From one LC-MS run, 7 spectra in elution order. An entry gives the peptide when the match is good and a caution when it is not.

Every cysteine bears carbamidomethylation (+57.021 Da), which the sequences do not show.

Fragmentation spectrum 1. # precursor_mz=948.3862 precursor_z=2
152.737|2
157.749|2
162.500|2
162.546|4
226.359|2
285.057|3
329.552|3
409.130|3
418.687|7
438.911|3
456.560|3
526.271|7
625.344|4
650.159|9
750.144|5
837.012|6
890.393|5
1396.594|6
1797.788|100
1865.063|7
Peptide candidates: {"SAKDS[Phospho]DDDEEVVHVDR": "low", "S[Phospho]AKDSDDDEEVVHVDR": "very low"}
These differ only in where the modification sits.
Peaks accounted for, taking the likeliest candidate:
m/z 526.271: y(4)
m/z 625.344: y(5)
m/z 1396.594: y(12)-H3PO4

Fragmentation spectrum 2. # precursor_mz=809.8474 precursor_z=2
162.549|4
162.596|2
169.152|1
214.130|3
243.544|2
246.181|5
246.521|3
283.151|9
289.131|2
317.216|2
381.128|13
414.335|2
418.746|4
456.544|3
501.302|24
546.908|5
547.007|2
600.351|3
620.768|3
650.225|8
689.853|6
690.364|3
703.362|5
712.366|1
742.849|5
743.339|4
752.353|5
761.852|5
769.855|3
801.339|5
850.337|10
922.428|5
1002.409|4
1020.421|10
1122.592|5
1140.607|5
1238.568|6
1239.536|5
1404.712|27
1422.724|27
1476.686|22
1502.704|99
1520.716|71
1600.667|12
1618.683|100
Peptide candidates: {"GRS[Phospho]PSGLDTS[Phospho]PSAVK": "medium", "GRS[Phospho]PSGLDT[Phospho]SPSAVK": "very low"}
These differ only in where the modification sits.
Peaks accounted for, taking the likeliest candidate:
m/z 214.130: b(2)
m/z 246.181: y(2)
m/z 283.151: b(3)-H3PO4
m/z 317.216: y(3)
m/z 381.128: b(3)
m/z 501.302: y(5)
m/z 801.339: p-NH3++
m/z 850.337: b(8)
m/z 1020.421: b(10)-H3PO4
m/z 1238.568: y(12)
m/z 1618.683: p

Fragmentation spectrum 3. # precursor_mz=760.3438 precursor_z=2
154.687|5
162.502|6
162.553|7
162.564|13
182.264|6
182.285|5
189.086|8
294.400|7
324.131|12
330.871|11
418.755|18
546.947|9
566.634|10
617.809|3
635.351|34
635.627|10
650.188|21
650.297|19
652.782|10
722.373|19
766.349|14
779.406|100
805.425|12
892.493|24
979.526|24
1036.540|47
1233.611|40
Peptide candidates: {"STS[Phospho]QGSIGSPIYSR": "fairly high", "S[Phospho]TSQGSIGSPIYSR": "very low"}
These differ only in where the modification sits.
Peaks accounted for, taking the likeliest candidate:
m/z 189.086: b(2)
m/z 635.351: y(5)
m/z 722.373: y(6)
m/z 779.406: y(7)
m/z 892.493: y(8)
m/z 979.526: y(9)
m/z 1036.540: y(10)
m/z 1233.611: y(12)-H3PO4

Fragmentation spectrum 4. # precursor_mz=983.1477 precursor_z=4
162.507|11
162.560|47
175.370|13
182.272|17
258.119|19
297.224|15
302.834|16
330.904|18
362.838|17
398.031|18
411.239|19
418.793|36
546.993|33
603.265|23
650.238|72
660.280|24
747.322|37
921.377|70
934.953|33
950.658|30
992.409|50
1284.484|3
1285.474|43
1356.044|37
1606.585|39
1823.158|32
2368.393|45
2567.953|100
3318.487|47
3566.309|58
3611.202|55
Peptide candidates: {"T[Phospho]YHLTQNDSQDASAEQSDHDDEVASLASSSGNCGPR": "very low", "TYHLT[Phospho]QNDSQDASAEQSDHDDEVASLASSSGNCGPR": "very low", "TYHLTQNDS[Phospho]QDASAEQSDHDDEVASLASSSGNCGPR": "very low", "TYHLTQNDSQDAS[Phospho]AEQSDHDDEVASLASSSGNCGPR": "very low"}
These differ only in where the modification sits.
Peaks accounted for, taking the likeliest candidate:
m/z 603.265: y(5)
m/z 660.280: y(6)
m/z 747.322: y(7)
m/z 921.377: y(9)
m/z 992.409: y(10)
m/z 1284.484: b(22)++
m/z 2567.953: b(22)

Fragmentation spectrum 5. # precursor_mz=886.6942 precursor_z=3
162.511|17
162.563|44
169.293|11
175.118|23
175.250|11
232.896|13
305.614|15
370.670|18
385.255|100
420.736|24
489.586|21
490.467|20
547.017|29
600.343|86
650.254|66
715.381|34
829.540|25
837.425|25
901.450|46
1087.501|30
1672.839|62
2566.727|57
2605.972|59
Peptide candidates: {"IADCS[Phospho]VQTDEEDQGEWDSQPIR": "low", "IADCSVQT[Phospho]DEEDQGEWDSQPIR": "very low"}
These differ only in where the modification sits.
Peaks accounted for, taking the likeliest candidate:
m/z 175.118: y(1)
m/z 385.255: y(3)
m/z 600.343: y(5)
m/z 901.450: y(7)
m/z 1087.501: y(9)

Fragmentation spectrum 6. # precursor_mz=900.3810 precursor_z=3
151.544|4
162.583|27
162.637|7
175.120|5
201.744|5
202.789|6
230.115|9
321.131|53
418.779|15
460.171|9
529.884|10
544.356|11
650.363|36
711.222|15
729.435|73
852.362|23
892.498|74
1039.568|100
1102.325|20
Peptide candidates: {"GS[Phospho]HSFDEMMTQDDVFYGGAAGLKR": "low", "GSHS[Phospho]FDEMMTQDDVFYGGAAGLKR": "low"}
These differ only in where the modification sits.
Peaks accounted for, taking the likeliest candidate:
m/z 175.120: y(1)
m/z 230.115: int(TQ)
m/z 544.356: y(5)
m/z 711.222: b(6)
m/z 729.435: y(8)
m/z 892.498: y(9)
m/z 1039.568: y(10)
m/z 1102.325: b(9)

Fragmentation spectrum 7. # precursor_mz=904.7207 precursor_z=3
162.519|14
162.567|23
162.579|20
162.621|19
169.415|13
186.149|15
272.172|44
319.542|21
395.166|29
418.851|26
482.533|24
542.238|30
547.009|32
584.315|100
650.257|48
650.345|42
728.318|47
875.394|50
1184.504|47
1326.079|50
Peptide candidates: {"[Acetyl]-ASHGFWFLGAENASGDGSQS[Phospho]PNTPR": "medium", "[Acetyl]-ASHGFWFLGAENASGDGS[Phospho]QSPNTPR": "very low", "[Acetyl]-ASHGFWFLGAENAS[Phospho]GDGSQSPNTPR": "very low"}
These differ only in where the modification sits.
Peaks accounted for, taking the likeliest candidate:
m/z 272.172: y(2)
m/z 395.166: b(4)
m/z 542.238: b(5)
m/z 584.315: y(5)
m/z 728.318: b(6)
m/z 875.394: b(7)

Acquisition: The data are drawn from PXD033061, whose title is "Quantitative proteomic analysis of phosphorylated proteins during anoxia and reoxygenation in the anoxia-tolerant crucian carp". The biological source of the sample is Carassius carassius. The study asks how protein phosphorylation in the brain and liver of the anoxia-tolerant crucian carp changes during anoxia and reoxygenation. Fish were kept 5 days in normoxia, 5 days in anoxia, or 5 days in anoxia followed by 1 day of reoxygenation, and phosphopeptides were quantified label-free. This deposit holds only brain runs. Cleavage enzyme: trypsin. Tandem mass spectra were obtained on Q Exactive.